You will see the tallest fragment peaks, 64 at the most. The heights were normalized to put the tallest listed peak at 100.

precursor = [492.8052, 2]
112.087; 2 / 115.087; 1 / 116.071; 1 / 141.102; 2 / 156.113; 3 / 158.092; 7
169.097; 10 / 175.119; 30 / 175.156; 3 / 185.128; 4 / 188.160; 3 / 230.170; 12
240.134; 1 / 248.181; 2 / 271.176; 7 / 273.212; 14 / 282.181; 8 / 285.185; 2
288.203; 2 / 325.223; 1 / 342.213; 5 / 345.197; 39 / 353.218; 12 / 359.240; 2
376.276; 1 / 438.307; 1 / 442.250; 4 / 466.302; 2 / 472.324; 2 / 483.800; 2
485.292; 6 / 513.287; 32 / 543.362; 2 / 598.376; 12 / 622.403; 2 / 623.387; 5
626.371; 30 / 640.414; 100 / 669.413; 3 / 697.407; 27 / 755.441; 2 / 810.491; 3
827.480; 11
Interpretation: [+229.1629]-DPAIALR
Reliability: 50%
Lower-ranked matches: [+229.1629]-DPALALR (50%)
Annotated peaks under the best match: y1 175.119; y2 288.203; y3 359.240; y4 472.324; y5 543.362; y6 640.414; b1 345.197; b2 442.250; b3 513.287; b4 626.371; b5 697.407; b6 810.491; y1-NH3 158.092; y2-NH3 271.176; y3-NH3 342.213; y6-NH3 623.387; a3 485.292; a4 598.376; a5 669.413; p-H2O++ 483.800; internal PA-CO 141.102; internal PA 169.097; internal AI 185.128; internal PAI 282.181; internal PAIA 353.218; internal PAIAL 466.302; immonium R-NH3 112.087; tag ion 230.170

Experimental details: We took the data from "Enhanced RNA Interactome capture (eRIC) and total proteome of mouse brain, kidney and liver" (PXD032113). Material from Mus musculus was analysed. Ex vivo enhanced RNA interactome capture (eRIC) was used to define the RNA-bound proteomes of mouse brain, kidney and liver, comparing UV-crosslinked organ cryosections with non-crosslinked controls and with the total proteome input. Experimental condition: strain: C57BL/6J; genotype: wild type. Digestion was done with trypsin. Note that the instrument was Orbitrap Fusion Lumos.